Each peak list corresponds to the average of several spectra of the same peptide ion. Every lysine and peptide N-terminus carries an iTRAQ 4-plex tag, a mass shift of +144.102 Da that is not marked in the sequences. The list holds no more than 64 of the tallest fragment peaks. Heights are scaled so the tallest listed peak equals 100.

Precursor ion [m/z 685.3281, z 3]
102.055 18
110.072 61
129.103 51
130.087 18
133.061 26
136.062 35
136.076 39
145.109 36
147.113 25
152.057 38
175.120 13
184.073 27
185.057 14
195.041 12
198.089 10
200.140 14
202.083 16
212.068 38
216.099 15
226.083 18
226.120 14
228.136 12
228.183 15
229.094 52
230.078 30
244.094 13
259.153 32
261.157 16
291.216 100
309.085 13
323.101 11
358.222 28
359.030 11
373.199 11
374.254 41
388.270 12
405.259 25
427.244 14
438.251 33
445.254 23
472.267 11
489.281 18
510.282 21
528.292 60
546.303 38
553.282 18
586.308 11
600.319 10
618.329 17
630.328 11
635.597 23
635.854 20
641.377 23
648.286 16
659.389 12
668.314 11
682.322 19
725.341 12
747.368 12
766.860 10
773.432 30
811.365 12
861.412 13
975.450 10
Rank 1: NVSTINNQNNEEDM[+15.9949]K
Match probability: 99%
Mods: oxidation on M14; Theoretical neutral mass: 2052.9626 Da; Matched intensity: 41%; Bonds covered: 11 of 14; Order taken from the database: N7-N10
Assignments:
| m/z | ion |
|---|---|
| 291.216 | y(1) |
| 528.292 | b(4)-H2O |
| 374.254 | y(2)-CH4SO |
| 546.303 | b(4) |
| 145.109 | whole tag |
| 438.251 | y(2) |
| 259.153 | b(1) |
| 773.432 | b(6) |
| 358.222 | b(2) |
| 641.377 | b(5)-H2O |
| 445.254 | b(3) |
| 682.322 | y(4) |
| 489.281 | y(3)-CH4SO |
| 553.282 | y(3) |
| 102.055 | immonium E |
| 618.329 | y(4)-CH4SO |
| 427.244 | b(3)-H2O |
| 861.412 | y(6)-CH4SO |
| 811.365 | y(5) |
| 747.368 | y(5)-CH4SO |
| 659.389 | b(5) |
| 975.450 | y(7)-CH4SO |

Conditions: Taxonomy: Plasmodium falciparum. Fragmentation used: HCD.